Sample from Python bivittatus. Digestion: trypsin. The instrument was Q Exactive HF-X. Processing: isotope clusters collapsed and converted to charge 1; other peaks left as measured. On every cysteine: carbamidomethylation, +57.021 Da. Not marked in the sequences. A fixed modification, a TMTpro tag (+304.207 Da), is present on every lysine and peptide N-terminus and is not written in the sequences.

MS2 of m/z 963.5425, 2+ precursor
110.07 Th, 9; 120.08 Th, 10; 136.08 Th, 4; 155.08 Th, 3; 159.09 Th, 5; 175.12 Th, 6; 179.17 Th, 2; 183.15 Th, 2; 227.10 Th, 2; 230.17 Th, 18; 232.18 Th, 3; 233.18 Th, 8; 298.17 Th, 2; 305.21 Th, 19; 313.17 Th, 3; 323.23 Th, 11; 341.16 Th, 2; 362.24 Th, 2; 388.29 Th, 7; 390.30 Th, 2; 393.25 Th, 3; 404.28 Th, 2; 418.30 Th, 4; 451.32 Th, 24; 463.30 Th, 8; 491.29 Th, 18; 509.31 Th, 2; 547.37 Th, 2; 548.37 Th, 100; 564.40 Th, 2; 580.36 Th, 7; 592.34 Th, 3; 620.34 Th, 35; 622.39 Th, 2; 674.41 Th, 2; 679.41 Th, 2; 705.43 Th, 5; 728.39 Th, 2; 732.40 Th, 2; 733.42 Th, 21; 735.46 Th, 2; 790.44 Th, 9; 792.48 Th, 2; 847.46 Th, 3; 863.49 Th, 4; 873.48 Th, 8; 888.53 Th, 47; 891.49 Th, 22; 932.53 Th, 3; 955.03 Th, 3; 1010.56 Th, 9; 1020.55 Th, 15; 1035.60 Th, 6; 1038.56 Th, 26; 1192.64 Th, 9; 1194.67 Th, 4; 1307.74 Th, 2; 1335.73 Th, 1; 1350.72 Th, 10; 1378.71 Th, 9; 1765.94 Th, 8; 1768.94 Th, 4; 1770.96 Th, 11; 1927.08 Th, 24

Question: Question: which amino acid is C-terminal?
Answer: K = lysine.

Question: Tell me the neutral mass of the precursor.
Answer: 1925.070 Da, from (m/z − 1.00728) × 2.

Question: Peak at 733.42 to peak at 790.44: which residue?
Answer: Peak-to-peak difference 57.02; matches glycine (G), residue mass 57.02.

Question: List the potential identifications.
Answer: WEIGTFPGWPK (confidence 99%)

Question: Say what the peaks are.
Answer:
  451.32 y1
  548.37 y2
  888.53 y5
  1035.60 y6
  491.29 b1
  620.34 b2
  733.42 b3
  790.44 b4
  891.49 b5
  1038.56 b6
  1192.64 b8
  1378.71 b9
  873.48 b5-H2O
  1020.55 b6-H2O
  463.30 a1
  592.34 a2
  705.43 a3
  863.49 a5
  1010.56 a6
  1350.72 a9
  955.03 precursor-NH3²⁺
  155.08 internal-PG
  341.16 internal-PGW
  120.08 Imm-F
  159.09 Imm-W
  305.21 whole tag

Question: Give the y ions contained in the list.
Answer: y1, y2, y5 and y6.

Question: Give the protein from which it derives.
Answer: Splicing factor 3A subunit 3 (SF3A3, A0A9F5J5H8), residues 181 to 191.

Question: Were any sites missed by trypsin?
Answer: Missed cleavages: none.